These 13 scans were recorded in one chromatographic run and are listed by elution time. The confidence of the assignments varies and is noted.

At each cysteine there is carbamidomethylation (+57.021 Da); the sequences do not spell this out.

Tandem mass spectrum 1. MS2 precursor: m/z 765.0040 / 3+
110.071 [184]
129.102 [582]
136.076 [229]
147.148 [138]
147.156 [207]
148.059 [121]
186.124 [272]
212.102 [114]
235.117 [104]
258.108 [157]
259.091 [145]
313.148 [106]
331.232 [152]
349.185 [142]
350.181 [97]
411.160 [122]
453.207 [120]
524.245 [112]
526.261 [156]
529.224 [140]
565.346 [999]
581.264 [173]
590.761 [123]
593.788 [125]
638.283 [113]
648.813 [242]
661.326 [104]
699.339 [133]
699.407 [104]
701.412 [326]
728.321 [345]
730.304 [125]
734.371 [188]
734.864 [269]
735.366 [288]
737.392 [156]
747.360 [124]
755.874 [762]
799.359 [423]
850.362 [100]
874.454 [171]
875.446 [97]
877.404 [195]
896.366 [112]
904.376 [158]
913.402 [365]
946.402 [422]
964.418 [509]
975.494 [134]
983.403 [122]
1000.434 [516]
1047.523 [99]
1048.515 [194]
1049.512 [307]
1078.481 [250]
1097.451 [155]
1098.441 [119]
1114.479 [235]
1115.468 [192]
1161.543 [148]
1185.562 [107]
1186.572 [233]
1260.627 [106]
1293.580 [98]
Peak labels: 110.071 -> immonium H | 136.076 -> immonium Y | 148.059 -> y1 | 258.108 -> y2-H2O | 259.091 -> y2-NH3 | 313.148 -> PNT internal | 349.185 -> b3 | 411.160 -> ASDH internal | 453.207 -> SDHI internal | 526.261 -> y4 | 529.224 -> PNTTD internal | 581.264 -> b11-H2O 2+ | 638.283 -> b12-H2O 2+ | 661.326 -> b6 | 728.321 -> y6 | 799.359 -> y7 | 877.404 -> b8 | 896.366 -> y8-NH3 | 913.402 -> y8 | 983.403 -> y9-NH3 | 1000.434 -> y9 | 1078.481 -> b10 | 1097.451 -> y10-NH3 | 1114.479 -> y10 | 1293.580 -> b12
Proposed peptide: YGKPNTTDSNTNSNASDHIQE
Match confidence: 99%

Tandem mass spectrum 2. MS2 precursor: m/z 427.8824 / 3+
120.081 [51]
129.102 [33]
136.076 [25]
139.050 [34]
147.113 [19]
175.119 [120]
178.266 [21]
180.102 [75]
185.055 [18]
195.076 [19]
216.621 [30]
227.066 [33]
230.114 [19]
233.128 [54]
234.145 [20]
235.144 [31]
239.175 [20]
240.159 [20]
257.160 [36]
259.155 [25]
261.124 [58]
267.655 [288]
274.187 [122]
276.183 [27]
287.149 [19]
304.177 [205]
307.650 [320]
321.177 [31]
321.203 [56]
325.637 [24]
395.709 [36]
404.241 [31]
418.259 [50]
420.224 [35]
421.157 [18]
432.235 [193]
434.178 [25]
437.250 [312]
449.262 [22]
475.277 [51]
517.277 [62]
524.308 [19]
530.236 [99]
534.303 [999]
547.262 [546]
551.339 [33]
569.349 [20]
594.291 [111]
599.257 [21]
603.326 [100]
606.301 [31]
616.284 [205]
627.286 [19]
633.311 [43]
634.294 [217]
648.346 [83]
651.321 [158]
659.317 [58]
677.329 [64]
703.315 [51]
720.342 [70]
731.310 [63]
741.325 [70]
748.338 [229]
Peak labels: 120.081 -> immonium F | 136.076 -> immonium Y | 175.119 -> y1 | 216.621 -> b3 2+ | 233.128 -> PY-CO internal | 257.160 -> y2-NH3 | 261.124 -> PY internal | 267.655 -> y4 2+ | 274.187 -> y2 | 276.183 -> a2 | 287.149 -> b2-NH3 | 304.177 -> b2 | 404.241 -> a3 | 420.224 -> y3-NH3 | 432.235 -> b3 | 437.250 -> y3 | 517.277 -> y4-NH3 | 530.236 -> b4-NH3 | 534.303 -> y4 | 547.262 -> b4 | 606.301 -> a5 | 616.284 -> b5-H2O | 634.294 -> b5 | 648.346 -> y5 | 720.342 -> a6 | 731.310 -> b6-NH3 | 748.338 -> b6
Proposed peptide: RFQDSNPYVR
Match confidence: 99%

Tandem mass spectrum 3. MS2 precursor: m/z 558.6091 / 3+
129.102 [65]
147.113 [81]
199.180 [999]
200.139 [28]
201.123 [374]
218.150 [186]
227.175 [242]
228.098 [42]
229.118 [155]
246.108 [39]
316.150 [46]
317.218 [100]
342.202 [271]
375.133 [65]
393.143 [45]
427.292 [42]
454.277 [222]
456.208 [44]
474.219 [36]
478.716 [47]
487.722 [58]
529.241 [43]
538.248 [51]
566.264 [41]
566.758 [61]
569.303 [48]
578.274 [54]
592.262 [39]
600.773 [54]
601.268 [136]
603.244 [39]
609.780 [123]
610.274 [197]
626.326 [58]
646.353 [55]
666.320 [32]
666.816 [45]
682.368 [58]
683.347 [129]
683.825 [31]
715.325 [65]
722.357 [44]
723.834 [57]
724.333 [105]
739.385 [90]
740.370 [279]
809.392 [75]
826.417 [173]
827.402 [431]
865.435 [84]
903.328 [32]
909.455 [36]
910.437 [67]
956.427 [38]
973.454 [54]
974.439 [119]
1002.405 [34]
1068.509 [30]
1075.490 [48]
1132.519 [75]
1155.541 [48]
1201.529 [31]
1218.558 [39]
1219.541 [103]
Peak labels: 129.102 -> y1-H2O | 147.113 -> y1 | 199.180 -> a2 | 200.139 -> y2-H2O | 201.123 -> y2-NH3 | 218.150 -> y2 | 227.175 -> b2 | 228.098 -> SGT-H2O internal | 229.118 -> ID internal | 246.108 -> SGT internal | 316.150 -> DIS internal | 317.218 -> y3 | 342.202 -> b3 | 393.143 -> SGTM[+15.9949] internal | 454.277 -> y4 | 478.716 -> y10-H2O 2+ | 487.722 -> y10 2+ | 529.241 -> y11-H2O 2+ | 538.248 -> y11 2+ | 566.758 -> y12 2+ | 569.303 -> y5 | 578.274 -> y13-CH4SO 2+ | 601.268 -> y13-H2O 2+ | 610.274 -> y13 2+ | 626.326 -> y6 | 666.320 -> y7-NH3 | 666.816 -> y14 2+ | 683.347 -> y7 | 715.325 -> y15-H2O 2+ | 724.333 -> y15 2+ | 740.370 -> y8 | 809.392 -> y9-H2O | 827.402 -> y9 | 910.437 -> y10-CH4SO | 956.427 -> y10-H2O | 974.439 -> y10 | 1068.509 -> y12-CH4SO | 1075.490 -> y11 | 1132.519 -> y12 | 1155.541 -> y13-CH4SO | 1201.529 -> y13-H2O | 1219.541 -> y13
Proposed peptide: LIDISGTM[+15.9949]SGGGN[+0.9840]HVAK
Match confidence: 99%

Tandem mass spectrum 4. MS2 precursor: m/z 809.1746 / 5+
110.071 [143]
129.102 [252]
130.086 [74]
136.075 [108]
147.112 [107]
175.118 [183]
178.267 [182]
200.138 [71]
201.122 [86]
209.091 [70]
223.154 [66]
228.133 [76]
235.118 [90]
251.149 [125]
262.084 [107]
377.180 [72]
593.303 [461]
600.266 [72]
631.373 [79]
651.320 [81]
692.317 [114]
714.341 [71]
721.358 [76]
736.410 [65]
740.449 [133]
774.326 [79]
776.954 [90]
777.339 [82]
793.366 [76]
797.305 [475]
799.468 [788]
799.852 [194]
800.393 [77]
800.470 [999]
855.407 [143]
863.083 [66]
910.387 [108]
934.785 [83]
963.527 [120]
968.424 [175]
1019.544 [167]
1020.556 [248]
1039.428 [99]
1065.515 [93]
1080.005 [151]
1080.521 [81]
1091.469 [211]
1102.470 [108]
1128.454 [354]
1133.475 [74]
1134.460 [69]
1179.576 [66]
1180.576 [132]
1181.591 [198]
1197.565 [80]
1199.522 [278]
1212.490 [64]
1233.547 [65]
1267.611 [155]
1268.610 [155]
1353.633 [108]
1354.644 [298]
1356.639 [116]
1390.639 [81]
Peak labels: 110.071 -> immonium H | 129.102 -> y1-H2O | 130.086 -> y1-NH3 | 147.112 -> y1 | 223.154 -> a2 | 251.149 -> b2 | 797.305 -> b7 | 863.083 -> y23 3+ | 910.387 -> b8 | 934.785 -> y25 3+ | 1039.428 -> b9 | 1080.005 -> y19 2+
Proposed peptide: HISNDDDIENSSQLSDIHASMENVNDKNNNITDSKK
Match confidence: 80%
Also possible: HISNDDDIENSSQLSNIHASMENVNDKNNNITDSKK picked at isotope +1 (5%)

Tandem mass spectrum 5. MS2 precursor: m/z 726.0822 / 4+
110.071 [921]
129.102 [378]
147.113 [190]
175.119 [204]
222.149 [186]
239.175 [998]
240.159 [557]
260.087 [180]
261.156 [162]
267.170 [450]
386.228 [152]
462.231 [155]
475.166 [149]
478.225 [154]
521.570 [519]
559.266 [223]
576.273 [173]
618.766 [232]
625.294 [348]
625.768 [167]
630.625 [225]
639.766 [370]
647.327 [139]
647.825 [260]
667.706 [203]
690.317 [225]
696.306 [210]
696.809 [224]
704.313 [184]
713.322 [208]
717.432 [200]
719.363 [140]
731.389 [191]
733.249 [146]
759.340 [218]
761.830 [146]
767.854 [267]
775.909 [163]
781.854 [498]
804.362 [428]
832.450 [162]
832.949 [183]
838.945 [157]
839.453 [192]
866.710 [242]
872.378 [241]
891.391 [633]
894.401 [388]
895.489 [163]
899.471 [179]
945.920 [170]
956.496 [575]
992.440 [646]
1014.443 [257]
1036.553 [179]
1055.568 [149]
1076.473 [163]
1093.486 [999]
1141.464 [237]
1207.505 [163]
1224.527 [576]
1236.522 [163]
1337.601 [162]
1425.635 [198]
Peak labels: 110.071 -> immonium H | 129.102 -> y1-H2O | 147.113 -> y1 | 261.156 -> y2 | 462.231 -> y4 | 475.166 -> TEDE internal | 576.273 -> y5 | 690.317 -> y6 | 804.362 -> y7 | 891.391 -> y8 | 945.920 -> b17-NH3 2+ | 992.440 -> y9
Proposed peptide: GEKTEDEIHEDTAHLMATSNNNSNNK picked at isotope +2
Match confidence: 90%

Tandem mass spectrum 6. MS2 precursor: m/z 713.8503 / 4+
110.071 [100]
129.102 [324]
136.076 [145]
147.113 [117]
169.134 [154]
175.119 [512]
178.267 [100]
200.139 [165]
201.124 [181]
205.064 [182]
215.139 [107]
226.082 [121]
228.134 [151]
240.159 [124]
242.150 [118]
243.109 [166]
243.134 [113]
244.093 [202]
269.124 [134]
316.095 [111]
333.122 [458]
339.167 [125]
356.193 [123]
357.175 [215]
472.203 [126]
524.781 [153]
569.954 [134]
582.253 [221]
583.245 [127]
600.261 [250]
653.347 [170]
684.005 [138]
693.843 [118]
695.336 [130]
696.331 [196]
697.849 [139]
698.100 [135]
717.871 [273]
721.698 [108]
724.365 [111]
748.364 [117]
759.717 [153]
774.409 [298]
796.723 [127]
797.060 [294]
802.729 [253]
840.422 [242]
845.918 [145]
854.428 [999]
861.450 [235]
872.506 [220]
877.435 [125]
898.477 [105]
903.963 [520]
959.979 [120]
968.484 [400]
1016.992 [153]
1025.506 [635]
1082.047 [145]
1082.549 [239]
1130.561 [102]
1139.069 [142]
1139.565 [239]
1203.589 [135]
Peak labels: 175.119 -> y1 | 200.139 -> NL-CO internal | 205.064 -> b2 | 215.139 -> IE-CO internal | 226.082 -> EN-H2O internal | 228.134 -> NL internal | 242.150 -> QI internal | 243.134 -> IE internal | 244.093 -> EN internal | 269.124 -> b3-CH4SO | 316.095 -> b3-NH3 | 333.122 -> b3 | 339.167 -> IEN-H2O internal | 357.175 -> IEN internal | 524.781 -> y8 2+ | 569.954 -> y13 3+ | 653.347 -> y10 2+ | 684.005 -> y16 3+ | 717.871 -> y11 2+ | 721.698 -> y17 3+ | 759.717 -> y18 3+ | 774.409 -> y12 2+ | 802.729 -> y19 3+ | 840.422 -> y20 3+ | 845.918 -> y13-NH3 2+ | 854.428 -> y13 2+ | 903.963 -> y14 2+ | 959.979 -> y15-NH3 2+ | 968.484 -> y15 2+ | 1016.992 -> y16-NH3 2+ | 1025.506 -> y16 2+ | 1082.047 -> y17 2+ | 1082.549 -> y17 2+ isotope | 1130.561 -> y18-NH3 2+ | 1139.069 -> y18 2+ | 1139.565 -> y18 2+ isotope | 1203.589 -> y19 2+
Proposed peptide: M[+15.9949]GQIENLNEVCLEKENRFEIVDR picked at isotope +1
Match confidence: 99%

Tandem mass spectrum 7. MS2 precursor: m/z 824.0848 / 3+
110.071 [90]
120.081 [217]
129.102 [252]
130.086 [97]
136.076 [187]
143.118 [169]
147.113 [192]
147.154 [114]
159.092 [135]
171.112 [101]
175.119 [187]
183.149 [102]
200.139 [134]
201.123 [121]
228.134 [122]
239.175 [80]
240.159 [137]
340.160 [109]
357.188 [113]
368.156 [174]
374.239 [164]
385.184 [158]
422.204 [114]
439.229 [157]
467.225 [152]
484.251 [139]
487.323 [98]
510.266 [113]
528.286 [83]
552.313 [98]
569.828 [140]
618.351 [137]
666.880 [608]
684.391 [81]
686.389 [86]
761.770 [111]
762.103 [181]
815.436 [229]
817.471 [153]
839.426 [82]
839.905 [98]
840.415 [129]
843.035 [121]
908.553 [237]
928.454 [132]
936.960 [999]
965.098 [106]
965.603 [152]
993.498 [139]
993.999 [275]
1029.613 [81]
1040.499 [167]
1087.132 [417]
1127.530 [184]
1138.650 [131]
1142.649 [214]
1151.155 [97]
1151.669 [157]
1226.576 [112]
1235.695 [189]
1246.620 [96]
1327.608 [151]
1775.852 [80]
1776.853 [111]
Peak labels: 110.071 -> immonium H | 120.081 -> immonium F | 129.102 -> a2 | 130.086 -> y1-NH3 | 147.113 -> y1 | 159.092 -> immonium W | 357.188 -> a4 | 368.156 -> b4-NH3 | 385.184 -> b4 | 467.225 -> b5-NH3 | 484.251 -> b5 | 839.905 -> y14 2+ | 840.415 -> y14 2+ isotope | 928.454 -> y16-NH3 2+ | 936.960 -> y16 2+ | 993.498 -> y17 2+ | 993.999 -> y17 2+ isotope | 1142.649 -> b11 | 1226.576 -> y10 | 1327.608 -> y11 | 1775.852 -> y15 | 1776.853 -> y15 isotope
Proposed peptide: VGNNVLPPHTLTSEENFSTWVK picked at isotope +1
Match confidence: 90%

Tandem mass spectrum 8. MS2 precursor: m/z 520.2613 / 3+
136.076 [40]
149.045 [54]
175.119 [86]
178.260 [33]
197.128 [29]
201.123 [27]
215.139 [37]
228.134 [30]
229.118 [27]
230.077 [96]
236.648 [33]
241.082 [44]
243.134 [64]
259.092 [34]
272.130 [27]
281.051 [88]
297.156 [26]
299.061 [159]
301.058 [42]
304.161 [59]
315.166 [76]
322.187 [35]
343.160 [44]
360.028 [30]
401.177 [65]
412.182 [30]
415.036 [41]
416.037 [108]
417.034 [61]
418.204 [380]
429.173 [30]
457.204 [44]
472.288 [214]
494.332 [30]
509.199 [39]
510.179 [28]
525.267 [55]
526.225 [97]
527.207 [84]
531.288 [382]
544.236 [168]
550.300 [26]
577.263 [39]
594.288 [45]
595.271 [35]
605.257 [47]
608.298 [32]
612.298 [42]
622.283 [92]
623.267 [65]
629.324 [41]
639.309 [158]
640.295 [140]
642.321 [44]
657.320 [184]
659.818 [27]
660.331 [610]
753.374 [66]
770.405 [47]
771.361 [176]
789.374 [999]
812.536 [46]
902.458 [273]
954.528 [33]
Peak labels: 175.119 -> y1 | 201.123 -> SL internal | 215.139 -> IE-CO internal | 228.134 -> LN internal | 229.118 -> N[+0.9840]L internal | 230.077 -> b2 | 241.082 -> EE-H2O internal | 243.134 -> IE internal | 259.092 -> EE internal | 304.161 -> y2 | 315.166 -> a3 | 343.160 -> b3 | 401.177 -> y3-NH3 | 418.204 -> y3 | 457.204 -> b4 | 526.225 -> b5-H2O | 527.207 -> b5-NH3 | 531.288 -> y4 | 544.236 -> b5 | 629.324 -> a6 | 639.309 -> b6-H2O | 640.295 -> b6-NH3 | 642.321 -> y5-H2O | 657.320 -> b6 | 660.331 -> y5 | 753.374 -> b7-NH3 | 770.405 -> b7 | 771.361 -> y6-H2O | 789.374 -> y6 | 902.458 -> y7
Proposed peptide: NN[+0.9840]LNSLIEEINER
Match confidence: 65%
Also possible: N[+0.9840]NLNSLIEEINER (30%)

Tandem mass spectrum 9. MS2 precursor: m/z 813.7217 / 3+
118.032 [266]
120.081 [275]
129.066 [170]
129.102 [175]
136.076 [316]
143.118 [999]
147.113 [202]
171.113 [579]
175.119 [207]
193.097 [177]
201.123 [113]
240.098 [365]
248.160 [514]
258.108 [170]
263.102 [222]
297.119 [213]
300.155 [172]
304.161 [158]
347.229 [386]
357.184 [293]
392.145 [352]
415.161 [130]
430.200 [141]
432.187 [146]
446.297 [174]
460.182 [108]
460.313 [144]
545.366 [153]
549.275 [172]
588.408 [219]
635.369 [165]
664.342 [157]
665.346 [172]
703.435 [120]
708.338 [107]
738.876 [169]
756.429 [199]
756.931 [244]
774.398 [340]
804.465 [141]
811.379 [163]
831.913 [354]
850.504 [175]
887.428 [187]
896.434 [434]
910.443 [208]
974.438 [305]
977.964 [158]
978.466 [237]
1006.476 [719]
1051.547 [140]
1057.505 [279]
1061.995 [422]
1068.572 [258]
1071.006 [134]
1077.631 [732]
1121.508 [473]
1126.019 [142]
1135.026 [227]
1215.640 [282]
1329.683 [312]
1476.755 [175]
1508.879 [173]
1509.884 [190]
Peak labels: 120.081 -> immonium F | 129.102 -> y1-H2O | 136.076 -> immonium Y | 143.118 -> a2 | 147.113 -> y1 | 171.113 -> b2 | 201.123 -> VT internal | 240.098 -> EQ-H2O internal | 248.160 -> y2 | 258.108 -> EQ internal | 263.102 -> FD internal | 300.155 -> b3 | 347.229 -> y3 | 460.313 -> y4 | 588.408 -> y5 | 665.346 -> y10 2+ | 703.435 -> y6 | 738.876 -> y11 2+ | 774.398 -> y12 2+ | 831.913 -> y13 2+ | 850.504 -> y7 | 887.428 -> y14-H2O 2+ | 896.434 -> y14 2+ | 977.964 -> y15 2+ | 978.466 -> y15 2+ isotope | 1006.476 -> y16 2+ | 1051.547 -> y8-NH3 | 1061.995 -> y17-NH3 2+ | 1068.572 -> y8 | 1126.019 -> y18-H2O 2+ | 1135.026 -> y18 2+ | 1215.640 -> y9 | 1329.683 -> y10 | 1476.755 -> y11
Proposed peptide: AVEQGYEDAFNFW[+31.9898]FDKLVTK
Match confidence: 90%

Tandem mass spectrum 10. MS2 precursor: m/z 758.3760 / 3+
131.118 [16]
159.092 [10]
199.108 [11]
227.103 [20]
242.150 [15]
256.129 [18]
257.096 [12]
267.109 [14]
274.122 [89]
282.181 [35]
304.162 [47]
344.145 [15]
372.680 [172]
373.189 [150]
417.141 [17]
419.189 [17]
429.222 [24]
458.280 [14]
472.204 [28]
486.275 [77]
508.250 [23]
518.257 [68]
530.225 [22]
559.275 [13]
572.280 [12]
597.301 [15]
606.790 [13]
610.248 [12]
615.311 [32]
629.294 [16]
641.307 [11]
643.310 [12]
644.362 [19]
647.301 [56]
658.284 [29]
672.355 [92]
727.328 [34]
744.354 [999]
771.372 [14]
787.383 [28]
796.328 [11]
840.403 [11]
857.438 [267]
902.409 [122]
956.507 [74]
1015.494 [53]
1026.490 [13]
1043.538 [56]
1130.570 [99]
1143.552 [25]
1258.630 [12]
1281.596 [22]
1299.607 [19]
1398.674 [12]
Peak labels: 159.092 -> immonium W | 199.108 -> PE-CO internal | 227.103 -> PE internal | 242.150 -> LQ internal | 274.122 -> b2 | 304.162 -> y2 | 344.145 -> DDL internal | 372.680 -> y6 2+ | 373.189 -> b3 | 417.141 -> WDD internal | 419.189 -> y3 | 429.222 -> y7 2+ | 458.280 -> a4 | 472.204 -> DDLQ internal | 486.275 -> b4 | 518.257 -> y4 | 530.225 -> LWDD internal | 597.301 -> PEVDR internal | 629.294 -> y5-H2O | 644.362 -> a5 | 647.301 -> y5 | 672.355 -> b5 | 727.328 -> y6-NH3 | 744.354 -> y6 | 787.383 -> b6 | 840.403 -> y7-NH3 | 857.438 -> y7 | 902.409 -> b7 | 956.507 -> y8 | 1015.494 -> b8 | 1043.538 -> y9 | 1130.570 -> y10 | 1143.552 -> b9 | 1258.630 -> y11 | 1299.607 -> b11-H2O | 1398.674 -> b12-H2O
Proposed peptide: LCVLWDDLQSSVIPEVDRE
Match confidence: 99%

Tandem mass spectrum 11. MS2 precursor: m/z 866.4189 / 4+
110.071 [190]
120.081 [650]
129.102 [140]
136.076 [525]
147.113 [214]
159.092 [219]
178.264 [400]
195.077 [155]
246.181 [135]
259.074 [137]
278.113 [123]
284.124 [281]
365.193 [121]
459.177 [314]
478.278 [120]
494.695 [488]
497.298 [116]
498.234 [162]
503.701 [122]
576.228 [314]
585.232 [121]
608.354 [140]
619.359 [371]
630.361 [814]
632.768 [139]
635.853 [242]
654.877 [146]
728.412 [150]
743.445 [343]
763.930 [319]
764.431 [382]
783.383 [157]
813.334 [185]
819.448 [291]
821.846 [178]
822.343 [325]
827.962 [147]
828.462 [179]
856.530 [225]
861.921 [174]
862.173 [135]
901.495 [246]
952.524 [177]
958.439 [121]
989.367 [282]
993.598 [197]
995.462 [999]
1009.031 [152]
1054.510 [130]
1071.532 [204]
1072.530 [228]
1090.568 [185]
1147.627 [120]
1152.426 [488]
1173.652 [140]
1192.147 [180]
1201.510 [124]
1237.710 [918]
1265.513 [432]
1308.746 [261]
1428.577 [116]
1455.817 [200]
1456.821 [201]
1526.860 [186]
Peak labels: 110.071 -> immonium H | 120.081 -> immonium F | 129.102 -> y1-H2O | 136.076 -> immonium Y | 147.113 -> y1 | 159.092 -> immonium W | 246.181 -> y2 | 259.074 -> b2-H2O | 278.113 -> YN internal | 497.298 -> y8 2+ | 608.354 -> PFHLL internal | 619.359 -> y10 2+ | 630.361 -> y5 | 654.877 -> y11 2+ | 728.412 -> y12 2+ | 743.445 -> y6 | 763.930 -> y13 2+ | 764.431 -> y13 2+ isotope | 819.448 -> y14-NH3 2+ | 822.343 -> b13-H2O 2+ | 827.962 -> y14 2+ | 828.462 -> y14 2+ isotope | 856.530 -> y7 | 861.921 -> prec-H2O 4+ | 862.173 -> prec-H2O 4+ isotope | 901.495 -> y15 2+ | 989.367 -> b8-H2O | 993.598 -> y8 | 1009.031 -> y17 2+ | 1090.568 -> y18 2+ | 1152.426 -> b9-H2O | 1237.710 -> y10 | 1265.513 -> b10-H2O | 1308.746 -> y11 | 1428.577 -> b11-H2O | 1455.817 -> y12 | 1456.821 -> y12 isotope | 1526.860 -> y13
Proposed peptide: Q[+0.9840]M[+15.9949]TYEEHAYIYNTFQAFAPFHLLPTWVK
Match confidence: 55%
Also possible: QM[+15.9949]TYEEHAYIYNTFQAFAPFHLLPTWVK picked at isotope +1 (25%)

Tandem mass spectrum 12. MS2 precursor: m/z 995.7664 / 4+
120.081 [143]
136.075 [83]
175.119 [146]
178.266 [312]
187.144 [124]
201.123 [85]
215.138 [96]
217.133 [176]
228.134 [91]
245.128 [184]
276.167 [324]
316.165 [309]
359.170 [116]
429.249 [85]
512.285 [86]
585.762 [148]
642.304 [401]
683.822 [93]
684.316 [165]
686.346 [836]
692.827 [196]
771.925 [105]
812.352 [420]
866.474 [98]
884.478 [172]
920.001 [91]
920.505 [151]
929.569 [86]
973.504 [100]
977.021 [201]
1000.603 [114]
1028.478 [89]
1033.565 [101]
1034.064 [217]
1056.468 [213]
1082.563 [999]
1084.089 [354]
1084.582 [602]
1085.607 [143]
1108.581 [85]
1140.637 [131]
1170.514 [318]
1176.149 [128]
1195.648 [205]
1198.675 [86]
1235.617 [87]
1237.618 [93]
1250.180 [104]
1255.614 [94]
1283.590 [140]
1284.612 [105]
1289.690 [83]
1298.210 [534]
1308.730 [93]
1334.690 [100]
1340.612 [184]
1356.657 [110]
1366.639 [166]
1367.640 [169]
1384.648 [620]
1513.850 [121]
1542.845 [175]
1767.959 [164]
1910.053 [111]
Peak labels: 120.081 -> immonium F | 175.119 -> y1 | 187.144 -> LT-CO internal | 215.138 -> LT internal | 217.133 -> PF-CO internal | 228.134 -> NL internal | 245.128 -> PF internal | 276.167 -> y2 | 316.165 -> PFA internal | 359.170 -> PFN internal | 429.249 -> PFAI internal | 585.762 -> b10 2+ | 642.304 -> b11 2+ | 683.822 -> b12-H2O 2+ | 684.316 -> b12-NH3 2+ | 686.346 -> y6 | 692.827 -> b12 2+ | 771.925 -> y13 2+ | 812.352 -> b7 | 884.478 -> y15 2+ | 920.001 -> y16 2+ | 920.505 -> y16 2+ isotope | 977.021 -> y17 2+ | 1028.478 -> a9 | 1033.565 -> y18 2+ | 1034.064 -> y18 2+ isotope | 1056.468 -> b9 | 1082.563 -> y9 | 1084.089 -> y19 2+ | 1084.582 -> y19 2+ isotope | 1140.637 -> y20 2+ | 1170.514 -> b10 | 1176.149 -> y21 2+ | 1195.648 -> y10 | 1255.614 -> a11 | 1283.590 -> b11 | 1289.690 -> y23-NH3 2+ | 1298.210 -> y23 2+ | 1308.730 -> y11 | 1356.657 -> a12 | 1366.639 -> b12-H2O | 1367.640 -> b12-H2O isotope | 1384.648 -> b12 | 1542.845 -> y13 | 1767.959 -> y15
Proposed peptide: ANDRPEEPFNLTPFAITLNAPQPHLLPWLPPTDTR picked at isotope +1
Match confidence: 99%

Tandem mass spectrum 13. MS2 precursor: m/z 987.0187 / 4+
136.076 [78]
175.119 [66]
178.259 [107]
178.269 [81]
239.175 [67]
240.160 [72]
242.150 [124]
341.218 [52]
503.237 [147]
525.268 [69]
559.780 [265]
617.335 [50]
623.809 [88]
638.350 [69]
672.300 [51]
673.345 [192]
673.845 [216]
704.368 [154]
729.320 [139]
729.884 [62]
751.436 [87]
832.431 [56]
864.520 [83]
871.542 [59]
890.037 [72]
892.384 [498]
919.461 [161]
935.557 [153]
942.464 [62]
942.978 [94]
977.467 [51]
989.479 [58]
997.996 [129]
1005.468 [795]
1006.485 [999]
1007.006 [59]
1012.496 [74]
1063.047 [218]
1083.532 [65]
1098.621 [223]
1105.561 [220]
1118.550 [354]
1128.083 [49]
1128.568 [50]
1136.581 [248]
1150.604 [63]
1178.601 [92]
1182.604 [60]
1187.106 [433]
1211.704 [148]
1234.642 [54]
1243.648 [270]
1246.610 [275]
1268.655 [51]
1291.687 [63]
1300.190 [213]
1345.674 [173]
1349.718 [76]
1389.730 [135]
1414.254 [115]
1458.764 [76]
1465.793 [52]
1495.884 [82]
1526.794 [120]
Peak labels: nothing assigned
Proposed peptide: no confident match

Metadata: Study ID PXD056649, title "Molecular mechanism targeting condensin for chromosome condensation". The sample was sourced from Saccharomyces cerevisiae. Sample conditions: material: recombinant full-length Sgo1 with condensin holo-complex; treatment: BS3 crosslinking; extract: gel band, GluC then trypsin digest. The proteins had been digested by trypsin. Instrument = Orbitrap Fusion Lumos.